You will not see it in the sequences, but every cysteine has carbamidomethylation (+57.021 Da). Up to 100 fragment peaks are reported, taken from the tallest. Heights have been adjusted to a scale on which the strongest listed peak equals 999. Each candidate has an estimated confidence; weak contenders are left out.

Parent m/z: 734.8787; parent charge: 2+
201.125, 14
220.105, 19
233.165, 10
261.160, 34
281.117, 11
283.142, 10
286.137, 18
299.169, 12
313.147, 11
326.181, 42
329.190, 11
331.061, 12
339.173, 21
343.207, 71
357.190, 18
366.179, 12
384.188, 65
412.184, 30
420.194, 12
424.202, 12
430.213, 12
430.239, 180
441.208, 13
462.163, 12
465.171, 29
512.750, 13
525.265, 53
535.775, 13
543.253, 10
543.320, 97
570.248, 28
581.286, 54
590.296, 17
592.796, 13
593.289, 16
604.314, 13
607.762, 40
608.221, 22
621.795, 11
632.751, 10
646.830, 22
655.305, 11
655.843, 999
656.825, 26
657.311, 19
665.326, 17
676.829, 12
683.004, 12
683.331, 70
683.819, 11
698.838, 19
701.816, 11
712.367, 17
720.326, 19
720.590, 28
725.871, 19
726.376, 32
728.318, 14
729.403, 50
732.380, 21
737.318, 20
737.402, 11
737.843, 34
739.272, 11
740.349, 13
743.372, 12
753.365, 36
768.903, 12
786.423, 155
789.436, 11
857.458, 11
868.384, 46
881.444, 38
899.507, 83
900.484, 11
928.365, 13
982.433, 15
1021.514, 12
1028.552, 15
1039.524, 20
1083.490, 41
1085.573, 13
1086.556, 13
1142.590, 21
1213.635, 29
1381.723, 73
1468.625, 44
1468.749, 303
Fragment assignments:
y3-NH3 326.18
y3 343.21
internal-LGW 357.19
b5-H2O 366.18
b5 384.19
internal-PAGGE 412.18
y4 430.24
b6 441.21
internal-PAGGEL 525.27
y5 543.32
b7 570.25
y13-H2O++ 646.83
y13++ 655.84
b8-H2O 665.33
b8 683.33
y6-NH3 712.37
precursor-H2O++ 725.87
precursor-NH3++ 726.38
y6 729.40
b9 740.35
y7 786.42
y8 899.51
b11-H2O 1021.51
y9 1028.55
b11 1039.52
y10 1085.57
y11 1142.59
y12 1213.64
y14 1381.72
precursor 1468.75
Sequence: SAPAGGELGWISPAR
Estimated confidence: firm
Mods: none; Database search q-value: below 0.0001; Source protein: PpiC-type peptidyl-prolyl cis-trans isomerase (Amuc_0167, B2ULW7); Location: 258-272; Measured neutral mass: 1467.743 Da; Order not fixed by the main ion series: P13-R15

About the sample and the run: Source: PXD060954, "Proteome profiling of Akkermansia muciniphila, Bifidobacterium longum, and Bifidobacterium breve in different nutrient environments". Organism: Akkermansia muciniphila ATCC BAA-835. Sample conditions: strain: ATCC BAA-835; treatment: monoculture; medium: BHI base medium; material: cell pellet; time: 24 h. Proteins were digested with trypsin. The data come from timsTOF Pro.